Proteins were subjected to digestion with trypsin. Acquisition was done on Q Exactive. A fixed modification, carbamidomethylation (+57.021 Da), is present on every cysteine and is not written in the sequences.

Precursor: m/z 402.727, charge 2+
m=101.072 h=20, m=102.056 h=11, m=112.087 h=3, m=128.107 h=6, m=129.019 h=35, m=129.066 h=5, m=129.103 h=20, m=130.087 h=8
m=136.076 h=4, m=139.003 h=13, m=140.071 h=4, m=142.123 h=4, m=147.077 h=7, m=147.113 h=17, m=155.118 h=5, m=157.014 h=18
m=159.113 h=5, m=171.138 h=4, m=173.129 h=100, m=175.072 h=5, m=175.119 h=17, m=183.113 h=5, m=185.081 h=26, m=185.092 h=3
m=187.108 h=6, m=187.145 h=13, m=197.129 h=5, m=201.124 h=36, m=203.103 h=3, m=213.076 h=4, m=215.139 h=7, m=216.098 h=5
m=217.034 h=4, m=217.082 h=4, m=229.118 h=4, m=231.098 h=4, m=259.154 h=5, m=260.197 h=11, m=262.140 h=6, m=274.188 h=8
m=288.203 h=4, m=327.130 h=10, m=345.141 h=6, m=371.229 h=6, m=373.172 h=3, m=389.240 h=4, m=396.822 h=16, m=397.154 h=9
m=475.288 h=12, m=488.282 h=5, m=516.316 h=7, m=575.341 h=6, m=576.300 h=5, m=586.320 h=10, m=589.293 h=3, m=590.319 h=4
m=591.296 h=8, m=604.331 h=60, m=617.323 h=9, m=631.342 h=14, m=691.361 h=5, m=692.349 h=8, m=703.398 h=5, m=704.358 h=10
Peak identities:
147.113: y1+
260.197: y2+
475.288: y5+
604.331: y6+
691.361: y7+
201.124: b2+
129.103: y1-H2O+
130.087: y1-NH3+
371.229: y4-NH3+
586.320: y6-H2O+
183.113: b2-H2O+
173.129: a2+
216.098: internal-SGA
345.141: internal-ESGA
102.056: immonium E
Best candidate: LSESGAIK
Probability: 0.50
Alternatives: LSSQEIK - 0.45
The evidence is split between these peptides.
Measured neutral mass: 803.439 Da